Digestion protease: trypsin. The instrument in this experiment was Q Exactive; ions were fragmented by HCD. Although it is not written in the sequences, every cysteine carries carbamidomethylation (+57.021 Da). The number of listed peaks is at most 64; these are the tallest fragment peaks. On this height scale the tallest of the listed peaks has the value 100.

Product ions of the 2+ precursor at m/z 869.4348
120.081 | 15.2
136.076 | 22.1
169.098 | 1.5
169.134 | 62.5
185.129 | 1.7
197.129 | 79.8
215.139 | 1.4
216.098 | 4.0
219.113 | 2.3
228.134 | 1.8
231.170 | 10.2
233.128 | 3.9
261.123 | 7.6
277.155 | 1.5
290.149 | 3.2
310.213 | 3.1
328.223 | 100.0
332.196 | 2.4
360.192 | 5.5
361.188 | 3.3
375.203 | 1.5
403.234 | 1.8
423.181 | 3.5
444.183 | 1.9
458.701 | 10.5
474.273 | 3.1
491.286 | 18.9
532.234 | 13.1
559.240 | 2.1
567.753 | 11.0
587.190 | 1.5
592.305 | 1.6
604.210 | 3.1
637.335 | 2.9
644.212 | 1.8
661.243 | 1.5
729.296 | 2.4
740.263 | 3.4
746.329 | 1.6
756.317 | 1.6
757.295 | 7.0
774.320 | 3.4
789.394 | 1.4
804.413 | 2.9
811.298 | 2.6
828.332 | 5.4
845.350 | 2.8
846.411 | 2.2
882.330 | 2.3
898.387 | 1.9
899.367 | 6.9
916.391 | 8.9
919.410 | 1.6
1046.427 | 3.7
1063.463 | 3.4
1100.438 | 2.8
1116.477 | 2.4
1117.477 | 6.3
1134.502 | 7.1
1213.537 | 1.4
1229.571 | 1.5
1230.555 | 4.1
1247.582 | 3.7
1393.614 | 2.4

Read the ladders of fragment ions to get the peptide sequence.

The 2+ precursor at m/z 869.4348 corresponds to a neutral mass of 1736.855 Da.

y ions in order from the C-terminus, measured from water plus a proton (19.018):
y2 231.170: +212.152 = a gap consistent with L/I + V
y3 328.223: +97.053 = P
y4 491.286: +163.063 = Y
Subtract the last y ion from the whole peptide (MH+): 1246.58 = a gap, left open

With a proton (1.007) as the starting point, the b ladder from the N-terminus reads:
b2 216.098: +215.091 = a gap consistent with N + T, or Q + S
b4 444.183: +228.085 = a gap consistent with M + P, or N + N
b5 604.210: +160.027 = C(+57.02)
b6 661.243: +57.033 = G
b7 774.320: +113.077 = L/I
b8 845.350: +71.030 = A
b9 916.391: +71.041 = A
b10 1063.463: +147.072 = F
b11 1134.502: +71.039 = A
b12 1247.582: +113.080 = L/I

So far the sequence reads <gap 215.091><gap 228.085>CGLAAFALYP<gap 212.152>, with masses in place of the unread parts. L stands for leucine or isoleucine, which have the same mass.

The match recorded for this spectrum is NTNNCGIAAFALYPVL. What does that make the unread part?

215.091 Da is NT, whose residues add up to 215.091.
228.085 Da is NN, whose residues add up to 228.086.
212.152 Da is VL, whose residues add up to 212.152.
Peptide mass: 1736.856 Da (calculated).

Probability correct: 0.99
Assignments: immonium F 120.081, immonium Y 136.076, internal PV-CO 169.134, internal IA 185.129, internal PV 197.129, b2 216.098, internal AF 219.113, y2 231.170, internal YP-CO 233.128, internal YP 261.123, internal LY 277.155, internal AAF 290.149, y3-H2O 310.213, y3 328.223, internal FAL 332.196, internal YPV 360.192, internal AAFA 361.188, internal IAAF 403.234, b4 444.183, y4 491.286, b5-NH3 587.190, b5 604.210, b6-NH3 644.212, b6 661.243, a7 746.329, b7-H2O 756.317, b7-NH3 757.295, b7 774.320, b8-NH3 828.332, b8 845.350, b9-H2O 898.387, b9-NH3 899.367, b9 916.391, b10-NH3 1046.427, b10 1063.463, b11-H2O 1116.477, b11-NH3 1117.477, b11 1134.502, b12-H2O 1229.571, b12-NH3 1230.555, b12 1247.582, b13-NH3 1393.614